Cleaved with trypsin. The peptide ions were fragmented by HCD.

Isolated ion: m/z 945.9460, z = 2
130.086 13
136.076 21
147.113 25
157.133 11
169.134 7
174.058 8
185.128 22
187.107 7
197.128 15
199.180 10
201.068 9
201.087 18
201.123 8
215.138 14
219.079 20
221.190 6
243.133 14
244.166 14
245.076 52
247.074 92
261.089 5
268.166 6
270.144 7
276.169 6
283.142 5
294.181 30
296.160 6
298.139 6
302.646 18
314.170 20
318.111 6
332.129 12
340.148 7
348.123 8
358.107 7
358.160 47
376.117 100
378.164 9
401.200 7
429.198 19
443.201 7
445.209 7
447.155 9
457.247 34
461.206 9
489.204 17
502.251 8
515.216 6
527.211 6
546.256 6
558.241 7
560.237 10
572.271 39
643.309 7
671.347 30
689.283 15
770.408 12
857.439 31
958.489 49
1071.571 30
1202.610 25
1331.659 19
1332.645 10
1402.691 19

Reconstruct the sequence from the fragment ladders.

With m/z 945.9460 and charge 2+, the precursor has a neutral mass of 1889.877 Da.

The y series goes from the C-terminus, and its starting value is water plus a proton (19.018):
y1 147.113: +128.095 = K
y2 294.181: +147.068 = F
y3 457.247: +163.066 = Y
y4 572.271: +115.024 = D
y6 770.408: +198.137 = perhaps V + V
y7 857.439: +87.031 = S
y8 958.489: +101.050 = T
y9 1071.571: +113.082 = L/I
y10 1202.610: +131.039 = M
y11 1331.659: +129.049 = E
y12 1402.691: +71.032 = A
Interval from the last y ion to the full peptide (MH+): 488.19 = a gap that this step does not resolve

b ladder, starting at 1.007 for a proton, read from the N-terminus:
b2 247.074: +246.067 = a gap that could be D + M
b3 376.117: +129.043 = E
b4 489.204: +113.087 = L/I
b5 560.237: +71.033 = A
b6 689.283: +129.046 = E

Result: <gap 246.067>ELAEMLTS<gap 198.137>DYFK, incomplete where a mass is shown. L = Leu or Ile.

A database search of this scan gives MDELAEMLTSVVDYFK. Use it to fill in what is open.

246.067: MD, 246.067 by calculation
198.137: VV, 198.137 by calculation
Whole peptide: calculated 1889.879 Da, measured 1889.877.

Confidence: 99%
Ions assigned:
b3	376.117
b2	247.074
int. DE	245.076
y8	958.489
int. DEL	358.160
y4	572.271
y3	457.247
y7	857.439
y2	294.181
y9	1071.571
y10	1202.610
y1	147.113
int. LA	185.128
immonium Y	136.076
int. ELA	314.170
a2	219.079
y11	1331.659
int. DELA	429.198
y12	1402.691
int. AE	201.087
b4	489.204
b6	689.283
int. LT-H2O	197.128
int. EL	243.133
int. LT	215.138
y1-NH3	130.086
y6	770.408
int. AEM	332.129
int. LA-CO	157.133
b5	560.237
int. VDY	378.164
a4	461.206
a3	348.123
b3-H2O	358.107
int. DEL-H2O	340.148
int. SVVD	401.200
int. LAEM	445.209
int. SV	187.107
int. ELA-H2O	296.160
y2-H2O	276.169
int. EM	261.089